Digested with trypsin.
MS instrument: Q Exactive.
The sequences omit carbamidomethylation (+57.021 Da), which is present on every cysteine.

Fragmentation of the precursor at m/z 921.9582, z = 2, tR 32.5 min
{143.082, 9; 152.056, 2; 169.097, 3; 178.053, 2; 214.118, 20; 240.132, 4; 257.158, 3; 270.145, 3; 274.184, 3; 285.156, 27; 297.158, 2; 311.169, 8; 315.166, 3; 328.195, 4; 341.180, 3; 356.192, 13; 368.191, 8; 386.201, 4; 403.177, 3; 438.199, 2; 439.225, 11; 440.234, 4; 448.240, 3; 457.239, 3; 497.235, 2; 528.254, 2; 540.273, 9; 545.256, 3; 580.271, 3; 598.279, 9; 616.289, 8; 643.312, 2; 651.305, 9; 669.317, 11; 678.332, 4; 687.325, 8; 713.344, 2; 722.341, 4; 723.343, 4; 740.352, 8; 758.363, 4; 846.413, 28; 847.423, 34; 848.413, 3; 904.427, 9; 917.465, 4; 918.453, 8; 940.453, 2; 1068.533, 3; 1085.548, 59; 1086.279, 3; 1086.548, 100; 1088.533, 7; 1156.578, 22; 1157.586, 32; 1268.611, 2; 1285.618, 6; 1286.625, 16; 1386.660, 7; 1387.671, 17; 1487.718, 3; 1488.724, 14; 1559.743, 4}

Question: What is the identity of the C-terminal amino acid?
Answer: K = lysine.

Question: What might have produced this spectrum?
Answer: AAAAATTEAPAAPATETAEK 99%

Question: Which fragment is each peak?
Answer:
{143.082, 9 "b2"; 152.056, 2 "n/a"; 169.097, 3 "internal-AP"; 178.053, 2 "n/a"; 214.118, 20 "b3"; 240.132, 4 "internal-APA"; 257.158, 3 "a4"; 270.145, 3 "internal-PAT"; 274.184, 3 "n/a"; 285.156, 27 "b4"; 297.158, 2 "n/a"; 311.169, 8 "internal-APAA"; 315.166, 3 "internal-AAAT"; 328.195, 4 "a5"; 341.180, 3 "internal-APAT"; 356.192, 13 "b5"; 368.191, 8 "n/a"; 386.201, 4 "n/a"; 403.177, 3 "n/a"; 438.199, 2 "n/a"; 439.225, 11 "b6-H2O"; 440.234, 4 "n/a"; 448.240, 3 "y4"; 457.239, 3 "b6"; 497.235, 2 "n/a"; 528.254, 2 "n/a"; 540.273, 9 "b7-H2O"; 545.256, 3 "n/a"; 580.271, 3 "n/a"; 598.279, 9 "n/a"; 616.289, 8 "n/a"; 643.312, 2 "y13++"; 651.305, 9 "n/a"; 669.317, 11 "b8-H2O"; 678.332, 4 "y6"; 687.325, 8 "b8"; 713.344, 2 "n/a"; 722.341, 4 "n/a"; 723.343, 4 "n/a"; 740.352, 8 "b9-H2O"; 758.363, 4 "b9"; 846.413, 28 "y8"; 847.423, 34 "n/a"; 848.413, 3 "n/a"; 904.427, 9 "n/a"; 917.465, 4 "y9"; 918.453, 8 "n/a"; 940.453, 2 "n/a"; 1068.533, 3 "y11-NH3"; 1085.548, 59 "y11"; 1086.279, 3 "n/a"; 1086.548, 100 "n/a"; 1088.533, 7 "n/a"; 1156.578, 22 "y12"; 1157.586, 32 "n/a"; 1268.611, 2 "y13-NH3"; 1285.618, 6 "y13"; 1286.625, 16 "n/a"; 1386.660, 7 "y14"; 1387.671, 17 "n/a"; 1487.718, 3 "y15"; 1488.724, 14 "n/a"; 1559.743, 4 "n/a"}

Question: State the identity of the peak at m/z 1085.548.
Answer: What appears at m/z 1085.548 is y11, namely the last 11 residues (PAAPATETAEK), charge 1+.

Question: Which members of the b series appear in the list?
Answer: b2, b3, b4, b5, b6, b8 and b9.